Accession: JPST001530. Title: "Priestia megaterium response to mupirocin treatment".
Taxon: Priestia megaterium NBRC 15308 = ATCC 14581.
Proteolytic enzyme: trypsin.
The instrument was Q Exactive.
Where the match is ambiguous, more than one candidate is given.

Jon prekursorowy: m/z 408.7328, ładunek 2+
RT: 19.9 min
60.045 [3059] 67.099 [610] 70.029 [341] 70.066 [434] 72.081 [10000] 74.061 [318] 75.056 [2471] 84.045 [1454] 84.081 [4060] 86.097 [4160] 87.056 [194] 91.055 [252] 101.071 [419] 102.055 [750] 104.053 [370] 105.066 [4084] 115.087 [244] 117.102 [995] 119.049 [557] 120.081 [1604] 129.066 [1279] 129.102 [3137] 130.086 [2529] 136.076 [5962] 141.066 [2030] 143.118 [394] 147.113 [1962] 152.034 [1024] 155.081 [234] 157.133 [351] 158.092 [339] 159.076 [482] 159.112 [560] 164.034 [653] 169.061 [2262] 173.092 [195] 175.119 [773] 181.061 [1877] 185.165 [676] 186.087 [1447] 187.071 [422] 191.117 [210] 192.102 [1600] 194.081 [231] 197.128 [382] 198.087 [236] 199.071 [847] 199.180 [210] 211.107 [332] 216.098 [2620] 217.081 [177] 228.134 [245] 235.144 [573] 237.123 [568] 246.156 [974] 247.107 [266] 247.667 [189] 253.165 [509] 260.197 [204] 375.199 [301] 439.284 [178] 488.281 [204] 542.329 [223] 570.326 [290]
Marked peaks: 175.119: y1, 246.156: y2, 375.199: y3, 488.281: y4, 216.098: b2, 158.092: y1-NH3, 198.087: b2-H2O, 199.071: b2-NH3, 60.045: a1, 84.045: Imm-E-H2O, 86.097: Imm-L/I, 101.071: Imm-Q, 102.055: Imm-E
Call: SQLIEAR
Probability: 98%
Mods: none | Elemental formula: C34H61N11O12 | Calculated monoisotopic mass: 815.4501 Da | Precursor mass error: +1.1 ppm | Intensity explained: 21% | Backbone bonds with an ion: 5 of 6 | Observed mass: 815.451 Da | Order not fixed by the main ion series: S1-Q2